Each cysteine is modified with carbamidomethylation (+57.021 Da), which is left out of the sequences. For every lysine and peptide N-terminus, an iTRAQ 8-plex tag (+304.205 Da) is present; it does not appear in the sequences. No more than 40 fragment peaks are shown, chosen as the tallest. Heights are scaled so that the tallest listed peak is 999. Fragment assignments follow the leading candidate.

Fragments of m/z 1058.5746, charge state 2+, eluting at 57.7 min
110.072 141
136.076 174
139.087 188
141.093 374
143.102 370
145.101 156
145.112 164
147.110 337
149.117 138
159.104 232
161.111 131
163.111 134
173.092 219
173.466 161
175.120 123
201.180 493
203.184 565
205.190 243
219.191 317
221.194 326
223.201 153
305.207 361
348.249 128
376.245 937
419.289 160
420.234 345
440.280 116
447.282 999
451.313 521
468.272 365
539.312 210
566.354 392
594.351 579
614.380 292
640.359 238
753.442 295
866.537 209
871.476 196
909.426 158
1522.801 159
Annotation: 447.282 b2+ | 376.245 b1+ | 594.351 b3+ | 451.313 y1+ | 566.354 a3+ | 305.207 intact tag | 614.380 y2+ | 136.076 Imm-Y | 419.289 a2+ | 1522.801 y11+ | 348.249 a1+
Peptide call: AAFPPDVTGNLDYK
Est. probability: 0.65
Other contenders: none of these - 0.35
Measured neutral mass: 2115.135 Da

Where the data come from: Taxon: Sus scrofa domesticus. Weaned piglets were fed a control diet (1.31% lysine), a lysine-deficient diet (0.83%), or a lysine-deficient diet followed by rescue with the control level, to test whether satellite cells and the mTORC1 pathway mediate lysine-driven muscle growth. Longissimus dorsi muscle from day 28 was analysed by 8-plex iTRAQ proteomics, with the three diet groups multiplexed in each run. Conditions of this sample: run type: fraction series; strain: Duroc x Landrace x Large White crossbred; material: longissimus dorsi skeletal muscle; multiplexed diets: control (1.31% lysine), lysine deficiency (0.83% lysine), lysine rescue, pooled reference; fraction: 14. For digestion, trypsin was used. For these measurements the instrument was Orbitrap Fusion and fragmentation was done by HCD.